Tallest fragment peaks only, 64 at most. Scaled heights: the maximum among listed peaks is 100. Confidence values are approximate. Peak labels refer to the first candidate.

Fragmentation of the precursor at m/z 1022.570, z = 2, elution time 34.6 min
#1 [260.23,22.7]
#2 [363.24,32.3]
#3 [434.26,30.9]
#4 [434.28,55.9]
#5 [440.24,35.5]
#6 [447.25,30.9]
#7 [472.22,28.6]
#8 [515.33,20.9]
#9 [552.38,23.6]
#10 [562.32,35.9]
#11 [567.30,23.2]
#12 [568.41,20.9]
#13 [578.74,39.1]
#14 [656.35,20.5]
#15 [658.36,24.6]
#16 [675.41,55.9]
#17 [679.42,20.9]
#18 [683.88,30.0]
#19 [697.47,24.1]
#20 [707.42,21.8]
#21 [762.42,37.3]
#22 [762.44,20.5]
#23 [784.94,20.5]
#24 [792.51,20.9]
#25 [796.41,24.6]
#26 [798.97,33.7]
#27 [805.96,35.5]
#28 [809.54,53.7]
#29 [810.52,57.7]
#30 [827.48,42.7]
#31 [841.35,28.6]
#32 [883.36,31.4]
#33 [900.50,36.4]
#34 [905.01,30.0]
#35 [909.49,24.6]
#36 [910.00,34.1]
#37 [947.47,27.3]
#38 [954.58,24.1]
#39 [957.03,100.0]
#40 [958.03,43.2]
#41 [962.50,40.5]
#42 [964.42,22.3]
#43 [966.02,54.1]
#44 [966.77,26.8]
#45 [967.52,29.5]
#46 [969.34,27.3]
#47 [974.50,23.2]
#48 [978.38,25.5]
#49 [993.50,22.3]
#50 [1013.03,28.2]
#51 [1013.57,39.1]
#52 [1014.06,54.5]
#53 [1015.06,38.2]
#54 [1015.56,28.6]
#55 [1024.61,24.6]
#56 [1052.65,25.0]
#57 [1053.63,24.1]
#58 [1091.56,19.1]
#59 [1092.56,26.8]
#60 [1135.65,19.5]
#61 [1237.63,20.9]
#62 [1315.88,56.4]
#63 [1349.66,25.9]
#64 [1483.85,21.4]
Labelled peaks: 260.23 is y2 +KL | 363.24 is y3 +C | 434.28 is y4 +A | 562.32 is y5 +Q | 675.41 is y6 +I | 762.42 is y7 +S | 1091.56 is y10 +VTE | 909.49 is y17²⁺ | 966.02 is y18²⁺ +L | 568.41 is b5 | 809.54 is b7 +QI | 1052.65 is b10 +GSV | 805.96 is b15²⁺ | 658.36 is y6-NH3 | 974.50 is y9-H2O | 679.42 is b6-NH3 | 792.51 is b7-NH3 | 1135.65 is b11-H2O | 957.03 is b18²⁺ or y18-H2O²⁺ | 1014.06 is parent-H2O²⁺
Match: LLKVNQIGSVTESIQACKL
Match confidence: tentative, 50%
Could also be: LLKVNQIGSVTESLQACKL, tentative, 50%
These differ only by I and L, which have the same mass.
Observed mass: 2043.125 Da

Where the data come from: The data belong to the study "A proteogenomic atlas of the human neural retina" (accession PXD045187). organism=Homo sapiens. Experimental condition: material: neural retina; clinical group: healthy (no visual impairment). The peptides result from digestion with chymotrypsin. Instrument: timsTOF Pro 2. MS2 resolution: low (0.5 m/z tolerance).